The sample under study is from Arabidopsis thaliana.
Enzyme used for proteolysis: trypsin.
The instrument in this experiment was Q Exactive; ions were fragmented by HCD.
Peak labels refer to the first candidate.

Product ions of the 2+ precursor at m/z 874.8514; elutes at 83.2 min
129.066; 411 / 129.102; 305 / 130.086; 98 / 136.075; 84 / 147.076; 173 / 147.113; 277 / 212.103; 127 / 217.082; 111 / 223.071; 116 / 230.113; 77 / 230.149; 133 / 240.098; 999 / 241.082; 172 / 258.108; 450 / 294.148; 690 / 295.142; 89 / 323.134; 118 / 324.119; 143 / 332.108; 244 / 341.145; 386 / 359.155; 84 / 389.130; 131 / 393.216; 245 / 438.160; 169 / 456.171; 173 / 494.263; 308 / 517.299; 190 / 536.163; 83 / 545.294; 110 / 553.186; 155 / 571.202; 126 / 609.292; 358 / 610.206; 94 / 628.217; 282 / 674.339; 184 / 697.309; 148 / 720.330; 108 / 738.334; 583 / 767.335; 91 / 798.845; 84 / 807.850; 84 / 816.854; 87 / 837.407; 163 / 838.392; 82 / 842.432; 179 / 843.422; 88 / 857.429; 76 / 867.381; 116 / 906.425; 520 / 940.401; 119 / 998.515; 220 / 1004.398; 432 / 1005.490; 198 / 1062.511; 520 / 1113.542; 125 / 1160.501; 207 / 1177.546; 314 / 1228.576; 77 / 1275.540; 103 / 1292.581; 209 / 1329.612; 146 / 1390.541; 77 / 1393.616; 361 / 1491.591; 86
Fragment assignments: y1 +K at 147.113 | y2 +M(+15.99) at 294.148 | y3 +V at 393.216 | y4 +T at 494.263 | y5 +D at 609.292 | y6 +E at 738.334 | y7 +V at 837.407 | y8 +S(+79.97) at 1004.398 | y12 at 1390.541 | y13 +T at 1491.591 | b2 +EQ at 258.108 | b3 +T at 359.155 | y1-H2O at 129.102 | y1-NH3 at 130.086 | y2-CH4SO at 230.149 | y5-CH4SO at 545.294 | y6-CH4SO at 674.339 | y8-H3PO4 at 906.425 | y8-CH4SO at 940.401 | y9-H3PO4 at 1005.490 | y10-H3PO4 at 1062.511 | y11-H3PO4 at 1177.546 | y13-H3PO4 at 1393.616 | y13-H3PO4(2+) at 697.309 | b2-H2O at 240.098 | b2-NH3 at 241.082 | b3-H2O at 341.145 | b4-H2O at 456.171 | b5-H2O at 571.202 | b6-H2O at 628.217 | a2 at 230.113 | int. TD at 217.082 | int. TDD at 332.108 | int. TDDG at 389.130
ID: EQTDDGVS(+79.97)VEDTVM(+15.99)K [very high, 99%]
Modifications: phosphorylation on S8 and oxidation on M14; Chemical formula: C66H110N17O34PS; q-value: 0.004; Measured neutral mass: 1747.688 Da; Residues the ladder does not order: E1-Q2, D4-V7